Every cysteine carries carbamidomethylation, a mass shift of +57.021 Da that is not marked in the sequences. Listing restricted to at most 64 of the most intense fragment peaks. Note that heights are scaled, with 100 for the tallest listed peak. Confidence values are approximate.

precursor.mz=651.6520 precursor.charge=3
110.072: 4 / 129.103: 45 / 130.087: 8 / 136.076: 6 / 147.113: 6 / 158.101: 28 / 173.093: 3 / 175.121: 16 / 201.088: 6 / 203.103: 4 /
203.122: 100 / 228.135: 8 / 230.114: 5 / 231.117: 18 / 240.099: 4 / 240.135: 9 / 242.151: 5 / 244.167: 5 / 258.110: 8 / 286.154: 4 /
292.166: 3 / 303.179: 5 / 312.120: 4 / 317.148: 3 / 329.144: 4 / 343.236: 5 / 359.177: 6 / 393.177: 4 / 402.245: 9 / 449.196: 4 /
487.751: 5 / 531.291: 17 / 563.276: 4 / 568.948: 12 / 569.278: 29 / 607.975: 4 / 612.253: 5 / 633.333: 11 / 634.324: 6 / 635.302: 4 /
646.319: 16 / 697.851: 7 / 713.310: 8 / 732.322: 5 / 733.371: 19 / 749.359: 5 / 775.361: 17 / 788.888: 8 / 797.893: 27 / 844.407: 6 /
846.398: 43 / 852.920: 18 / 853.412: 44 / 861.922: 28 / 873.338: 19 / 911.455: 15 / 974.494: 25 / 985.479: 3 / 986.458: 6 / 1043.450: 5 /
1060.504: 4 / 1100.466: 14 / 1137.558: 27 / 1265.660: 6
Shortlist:
1) MVQEAEKYKAEDEVQR | 99%
Modified residues: none
Elemental formula: C82H133N23O30S
Calculated monoisotopic mass: 1951.9309 Da
Intensity explained: 70%
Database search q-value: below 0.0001
Source protein: Heat shock 70 kDa protein 1A (HSPA1A, P0DMV8)
Observed mass: 1951.934 Da
Ion assignments: [(175.121, "y1"), (303.179, "y2"), (402.245, "y3"), (531.291, "y4"), (646.319, "y5"), (775.361, "y6"), (846.398, "y7"), (974.494, "y8"), (487.751, "y8++"), (1137.558, "y9"), (569.278, "y9++"), (1265.660, "y10"), (633.333, "y10++"), (697.851, "y11++"), (733.371, "y12++"), (797.893, "y13++"), (861.922, "y14++"), (911.455, "y15++"), (607.975, "y15+++"), (231.117, "b2"), (359.177, "b3"), (286.154, "y2-NH3"), (788.888, "y13-H2O++"), (852.920, "y14-H2O++"), (853.412, "y14-NH3++"), (203.122, "a2"), (173.093, "int. EA-CO"), (201.088, "int. EA"), (228.135, "int. VQ"), (230.114, "int. QE-CO"), (240.099, "int. QE-H2O"), (258.110, "int. QE"), (292.166, "int. KY"), (136.076, "imm. Y")]

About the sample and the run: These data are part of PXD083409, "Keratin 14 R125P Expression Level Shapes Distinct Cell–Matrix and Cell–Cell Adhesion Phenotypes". Species: Homo sapiens. Recorded for this sample: material: integrin adhesion complexes from keratinocytes; time: 72 h culture; extract: DTBP-crosslinked integrin adhesion complex isolation, in-gel trypsin digestion. Proteins were proteolysed with trypsin. Spectra were acquired on Q Exactive HF.